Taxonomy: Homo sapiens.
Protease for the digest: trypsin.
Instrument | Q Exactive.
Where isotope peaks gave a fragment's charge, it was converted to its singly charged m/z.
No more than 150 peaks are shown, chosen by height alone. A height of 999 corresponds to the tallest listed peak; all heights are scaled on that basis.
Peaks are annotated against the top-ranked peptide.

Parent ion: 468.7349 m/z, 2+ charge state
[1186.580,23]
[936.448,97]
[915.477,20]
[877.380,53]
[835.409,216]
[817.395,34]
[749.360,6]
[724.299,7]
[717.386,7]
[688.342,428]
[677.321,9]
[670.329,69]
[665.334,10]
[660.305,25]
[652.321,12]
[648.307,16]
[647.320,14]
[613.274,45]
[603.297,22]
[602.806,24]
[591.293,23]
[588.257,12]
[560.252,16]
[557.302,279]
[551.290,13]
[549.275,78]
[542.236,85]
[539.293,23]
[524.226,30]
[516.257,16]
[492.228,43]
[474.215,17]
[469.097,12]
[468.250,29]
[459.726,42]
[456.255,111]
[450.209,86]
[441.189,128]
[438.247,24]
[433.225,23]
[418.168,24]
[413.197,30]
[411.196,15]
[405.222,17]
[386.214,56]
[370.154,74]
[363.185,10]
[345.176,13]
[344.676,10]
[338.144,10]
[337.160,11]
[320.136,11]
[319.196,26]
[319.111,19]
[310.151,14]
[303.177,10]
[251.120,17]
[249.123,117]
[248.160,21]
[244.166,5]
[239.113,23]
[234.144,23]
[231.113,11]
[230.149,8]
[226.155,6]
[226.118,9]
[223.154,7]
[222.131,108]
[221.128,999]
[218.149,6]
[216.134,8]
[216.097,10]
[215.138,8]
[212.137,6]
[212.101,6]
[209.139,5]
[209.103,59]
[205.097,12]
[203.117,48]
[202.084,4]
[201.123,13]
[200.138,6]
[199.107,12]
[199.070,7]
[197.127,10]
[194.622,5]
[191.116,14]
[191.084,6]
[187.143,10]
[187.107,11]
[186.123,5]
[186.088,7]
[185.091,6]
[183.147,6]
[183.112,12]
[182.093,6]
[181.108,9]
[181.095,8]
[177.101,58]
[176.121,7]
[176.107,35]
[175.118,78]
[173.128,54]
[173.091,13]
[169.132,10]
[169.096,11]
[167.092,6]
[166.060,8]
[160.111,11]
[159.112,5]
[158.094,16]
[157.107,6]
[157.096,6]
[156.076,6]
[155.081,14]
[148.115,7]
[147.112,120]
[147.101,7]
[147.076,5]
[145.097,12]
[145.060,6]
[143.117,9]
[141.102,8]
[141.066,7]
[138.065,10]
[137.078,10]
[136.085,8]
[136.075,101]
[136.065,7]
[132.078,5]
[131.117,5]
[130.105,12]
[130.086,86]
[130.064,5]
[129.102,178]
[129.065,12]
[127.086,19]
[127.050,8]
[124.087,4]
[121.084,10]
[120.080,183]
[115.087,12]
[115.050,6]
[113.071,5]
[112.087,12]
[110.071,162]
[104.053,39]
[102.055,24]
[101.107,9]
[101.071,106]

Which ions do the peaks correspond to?
y1 +K at 147.11; y2 +T at 248.16; y3 +A at 319.20; y4 +H at 456.26; y5 +T at 557.30; y6 +M at 688.34; y6^2+ at 344.68; y7 +F at 835.41; b2 +TF at 249.12; y1-H2O at 129.10; y1-NH3 at 130.09; y2-H2O at 230.15; y4-H2O at 438.25; y5-H2O at 539.29; y6-H2O at 670.33; y7-H2O at 817.40; b2-H2O at 231.11; a2 at 221.13; precursor-H2O^2+ at 459.73; int AT-CO at 145.10; int AT-H2O at 155.08; int AT at 173.09; int HA-CO at 181.11; int HA at 209.10; int TH at 239.11; int THA at 310.15; int MTH at 370.15; int THAT at 411.20; int MTHA at 441.19; imm(K) at 101.11; imm(M) at 104.05; imm(H) at 110.07; imm(F) at 120.08; imm(F) iso1 at 121.08; y1-H2O iso1 at 130.11; y1 iso1 at 148.12; a2 iso1 at 222.13

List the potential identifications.
TFMTHATK
Confidence in the match: very high

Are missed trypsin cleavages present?
No site was missed.

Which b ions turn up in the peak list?
b2.